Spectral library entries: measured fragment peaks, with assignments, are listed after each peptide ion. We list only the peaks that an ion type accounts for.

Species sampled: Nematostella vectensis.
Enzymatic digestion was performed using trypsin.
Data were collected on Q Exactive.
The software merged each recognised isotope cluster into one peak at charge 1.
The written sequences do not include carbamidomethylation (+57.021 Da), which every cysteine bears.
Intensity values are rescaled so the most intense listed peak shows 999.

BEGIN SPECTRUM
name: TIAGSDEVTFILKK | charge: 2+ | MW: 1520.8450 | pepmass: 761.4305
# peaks
120.08: 260 <imm. F>
129.07: 25 <internal AG>
129.10: 170 <y1-H2O>
130.09: 54 <y1-NH3>
147.11: 96 <y1>
187.14: 999 <a2>
215.14: 428 <b2>
221.13: 330 <internal TF-CO>
242.19: 24 <internal LK>
249.12: 208 <internal TF>
275.21: 54 <y2>
286.18: 52 <b3>
388.29: 55 <y3>
501.38: 53 <y4>
590.33: 43 <y10²⁺>
645.35: 41 <y12-H2O²⁺>
749.50: 102 <y6>
848.56: 49 <y7>
977.60: 41 <y8>
1092.63: 23 <y9>
1179.65: 68 <y10>
1236.68: 268 <y11>
1289.70: 15 <y12-H2O>
1307.72: 835 <y12>
1521.85: 223 <precursor>
END SPECTRUM
Confidence in the match: 0.99

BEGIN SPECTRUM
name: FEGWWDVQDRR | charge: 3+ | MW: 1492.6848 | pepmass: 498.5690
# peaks
112.09: 26 <imm. R-NH3>
120.08: 999 <imm. F>
159.09: 141 <imm. W>
166.11: 50 <y2²⁺>
175.12: 149 <y1>
216.11: 37 <internal GW-CO>
244.11: 51 <internal GW>
249.12: 250 <a2>
277.12: 97 <b2>
313.21: 27 <y2-H2O>
331.22: 128 <y2>
394.70: 37 <y6²⁺>
673.37: 229 <y5>
771.38: 37 <y6-NH3>
957.46: 33 <y7-NH3>
974.48: 148 <y7>
1160.56: 74 <y8>
1217.58: 859 <y9>
1328.61: 131 <y10-H2O>
1346.62: 276 <y10>
END SPECTRUM
Confidence in the match: 0.99